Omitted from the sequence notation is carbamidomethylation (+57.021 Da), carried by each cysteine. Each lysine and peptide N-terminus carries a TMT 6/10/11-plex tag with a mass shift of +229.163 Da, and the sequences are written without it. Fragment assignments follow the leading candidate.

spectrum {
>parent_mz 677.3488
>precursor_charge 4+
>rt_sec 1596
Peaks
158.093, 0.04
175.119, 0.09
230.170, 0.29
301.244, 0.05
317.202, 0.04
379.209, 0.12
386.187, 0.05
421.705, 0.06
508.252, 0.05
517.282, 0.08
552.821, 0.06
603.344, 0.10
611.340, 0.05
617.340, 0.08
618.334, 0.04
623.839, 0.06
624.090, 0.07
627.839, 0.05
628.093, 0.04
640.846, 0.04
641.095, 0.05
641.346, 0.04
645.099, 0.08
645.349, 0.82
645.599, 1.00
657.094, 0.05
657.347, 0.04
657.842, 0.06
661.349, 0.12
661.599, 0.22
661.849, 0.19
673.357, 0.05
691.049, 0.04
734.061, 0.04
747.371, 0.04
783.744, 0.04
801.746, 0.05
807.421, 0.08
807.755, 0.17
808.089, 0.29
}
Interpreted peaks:
| m/z | ion |
|---|---|
| 158.093 | y1-NH3 |
| 175.119 | y1 |
| 230.170 | tag ion |
| 317.202 | b1 |
| 379.209 | y3 |
| 508.252 | y4 |
| 517.282 | b3 |
| 552.821 | b6++ |
| 617.340 | b7++ |
| 618.334 | b4 |
| 661.349 | p-CH4SO++++ |
| 661.599 | p-CH4SO++++ M+1 |
| 661.849 | p-CH4SO++++ M+2 |
| 747.371 | b5 |
Proposed sequence: SAETEKEM[Oxidation]ANM[Oxidation]KEEFGR
How sure: very likely
Modified residues: oxidation on M8 and oxidation on M11; Molecular formula: C105[13C]12H191N26[15N]3O39S2; Monoisotopic mass: 2705.3609 Da; Precursor error: +1.9 ppm; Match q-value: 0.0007

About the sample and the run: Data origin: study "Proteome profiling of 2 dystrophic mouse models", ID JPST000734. The sample was obtained from Mus musculus. Conditions of this sample: strain: C57BL/6 background; material: tibialis anterior muscle; health: mixed: healthy and Duchenne muscular dystrophy models; time: 16 weeks of age; multiplexed genotypes: wild type, mdx, mdx52 (3 mice each); fraction: IEF fraction 63. Enzymatic digestion was performed using trypsin. The instrument was Q Exactive, and the fragmentation method was HCD.